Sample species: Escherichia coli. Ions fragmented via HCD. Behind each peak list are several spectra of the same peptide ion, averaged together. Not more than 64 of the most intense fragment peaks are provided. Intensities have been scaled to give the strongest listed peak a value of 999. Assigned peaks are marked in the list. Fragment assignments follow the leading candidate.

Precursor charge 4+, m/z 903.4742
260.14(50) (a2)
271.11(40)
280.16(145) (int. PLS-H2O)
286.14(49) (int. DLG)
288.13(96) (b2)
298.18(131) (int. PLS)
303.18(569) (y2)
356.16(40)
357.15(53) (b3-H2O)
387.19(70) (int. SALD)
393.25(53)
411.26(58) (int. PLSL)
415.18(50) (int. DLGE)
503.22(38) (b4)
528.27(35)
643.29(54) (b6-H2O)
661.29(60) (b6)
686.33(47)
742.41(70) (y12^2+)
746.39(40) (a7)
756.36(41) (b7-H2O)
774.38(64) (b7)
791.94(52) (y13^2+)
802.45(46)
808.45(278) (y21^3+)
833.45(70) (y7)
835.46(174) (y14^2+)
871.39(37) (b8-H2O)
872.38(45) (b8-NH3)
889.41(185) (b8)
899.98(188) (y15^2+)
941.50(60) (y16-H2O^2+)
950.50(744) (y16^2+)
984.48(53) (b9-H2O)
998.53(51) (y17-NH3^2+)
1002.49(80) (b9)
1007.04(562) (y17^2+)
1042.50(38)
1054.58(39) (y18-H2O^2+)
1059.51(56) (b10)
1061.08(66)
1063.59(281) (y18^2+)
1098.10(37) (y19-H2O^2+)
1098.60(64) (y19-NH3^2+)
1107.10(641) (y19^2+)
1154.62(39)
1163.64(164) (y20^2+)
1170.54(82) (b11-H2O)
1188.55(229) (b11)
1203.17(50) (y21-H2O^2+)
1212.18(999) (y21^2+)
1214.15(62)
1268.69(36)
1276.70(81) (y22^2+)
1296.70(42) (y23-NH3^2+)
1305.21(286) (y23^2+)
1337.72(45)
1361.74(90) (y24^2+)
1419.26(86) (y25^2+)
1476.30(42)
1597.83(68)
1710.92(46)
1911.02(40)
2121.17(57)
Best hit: WTSQSALDLGEPLSLITESVFARYISSLKDQR
Chance of being right: 0.99
Chemical formula: C161H256N42O52
Intensity explained: 90%
Cleavages seen: 19 of 31
Order not shown by the fragments: W1-T2, S3-Q4, S5-A6, F21-I25, S26-D30, Q31-R32